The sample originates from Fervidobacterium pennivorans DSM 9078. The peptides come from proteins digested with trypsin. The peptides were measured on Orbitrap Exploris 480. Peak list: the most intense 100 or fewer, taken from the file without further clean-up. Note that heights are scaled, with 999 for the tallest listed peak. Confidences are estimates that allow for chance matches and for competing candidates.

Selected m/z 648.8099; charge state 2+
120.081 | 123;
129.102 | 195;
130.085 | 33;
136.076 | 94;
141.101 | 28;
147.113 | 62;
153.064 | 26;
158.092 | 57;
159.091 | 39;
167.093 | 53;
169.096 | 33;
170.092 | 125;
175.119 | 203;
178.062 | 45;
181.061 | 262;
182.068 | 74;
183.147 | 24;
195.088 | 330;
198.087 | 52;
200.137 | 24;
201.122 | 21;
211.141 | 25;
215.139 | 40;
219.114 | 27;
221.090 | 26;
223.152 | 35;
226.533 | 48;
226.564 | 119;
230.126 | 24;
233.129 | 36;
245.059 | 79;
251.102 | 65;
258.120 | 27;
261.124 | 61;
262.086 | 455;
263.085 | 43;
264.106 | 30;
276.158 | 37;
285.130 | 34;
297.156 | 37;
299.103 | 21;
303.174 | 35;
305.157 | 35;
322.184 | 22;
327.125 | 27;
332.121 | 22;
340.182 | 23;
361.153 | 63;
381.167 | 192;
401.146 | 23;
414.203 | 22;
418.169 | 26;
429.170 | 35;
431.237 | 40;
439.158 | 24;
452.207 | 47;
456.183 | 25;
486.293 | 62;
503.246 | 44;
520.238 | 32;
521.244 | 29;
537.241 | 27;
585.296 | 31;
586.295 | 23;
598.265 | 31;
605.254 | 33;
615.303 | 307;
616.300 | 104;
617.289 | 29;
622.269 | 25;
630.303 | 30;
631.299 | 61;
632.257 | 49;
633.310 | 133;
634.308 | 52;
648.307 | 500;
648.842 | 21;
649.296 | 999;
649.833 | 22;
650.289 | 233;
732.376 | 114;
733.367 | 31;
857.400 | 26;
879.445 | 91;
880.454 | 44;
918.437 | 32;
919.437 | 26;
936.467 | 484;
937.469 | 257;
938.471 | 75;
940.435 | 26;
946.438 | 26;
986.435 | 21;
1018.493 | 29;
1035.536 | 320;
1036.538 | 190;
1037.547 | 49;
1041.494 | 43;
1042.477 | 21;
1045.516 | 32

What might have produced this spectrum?
NM(+15.99)VGFVW(+15.99)QGAR
Match probability: 0.90

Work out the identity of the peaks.
imm(F)	120.081
y1-NH3	158.092
imm(W)	159.091
y1	175.119
b2-CH4SO	198.087
b2-NH3	245.059
b2	262.086
b3-CH4SO	297.156
y3	303.174
b3	361.153
b4-NH3	401.146
y4-NH3	414.203
b4	418.169
y4	431.237
y5	633.310
y5 iso1	634.308
y6	732.376
y7	879.445
y7 iso1	880.454
y8	936.467
y8 iso1	937.469
y8 iso2	938.471
y9	1035.536
y9 iso1	1036.538
y9 iso2	1037.547